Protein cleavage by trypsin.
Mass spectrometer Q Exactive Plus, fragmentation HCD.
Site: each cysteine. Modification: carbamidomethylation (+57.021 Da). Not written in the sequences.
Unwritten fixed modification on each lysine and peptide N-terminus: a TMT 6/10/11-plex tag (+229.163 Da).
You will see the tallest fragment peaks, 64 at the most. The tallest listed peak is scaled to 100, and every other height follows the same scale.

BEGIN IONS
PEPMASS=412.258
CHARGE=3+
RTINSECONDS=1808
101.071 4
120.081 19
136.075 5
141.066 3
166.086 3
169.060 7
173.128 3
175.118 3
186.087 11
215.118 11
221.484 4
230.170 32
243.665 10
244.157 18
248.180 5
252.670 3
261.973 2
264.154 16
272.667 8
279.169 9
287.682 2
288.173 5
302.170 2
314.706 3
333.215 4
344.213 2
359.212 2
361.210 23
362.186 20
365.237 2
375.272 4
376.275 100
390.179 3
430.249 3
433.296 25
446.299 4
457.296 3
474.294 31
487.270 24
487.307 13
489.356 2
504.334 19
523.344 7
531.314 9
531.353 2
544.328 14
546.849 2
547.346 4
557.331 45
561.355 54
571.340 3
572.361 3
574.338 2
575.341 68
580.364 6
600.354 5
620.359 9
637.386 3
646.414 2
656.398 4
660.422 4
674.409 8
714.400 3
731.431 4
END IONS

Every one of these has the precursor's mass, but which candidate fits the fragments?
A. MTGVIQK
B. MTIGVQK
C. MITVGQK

Candidate C. Matched b and y ions: 5 for A, 7 for B and 10 for C.

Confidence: near certain
Ion assignments: 101.071 = immonium Q, 186.087 = internal-GQ, 230.170 = intact tag, 244.157 = y2-NH3++, 252.670 = y2++, 272.667 = y3-NH3++, 333.215 = a1, 361.210 = b1, 376.275 = y1, 446.299 = a2, 474.294 = b2, 487.307 = y2-NH3, 504.334 = y2, 544.328 = y3-NH3, 547.346 = a3, 557.331 = b3-H2O, 561.355 = y3, 575.341 = b3, 646.414 = a4, 656.398 = b4-H2O, 660.422 = y4, 674.409 = b4, 731.431 = b5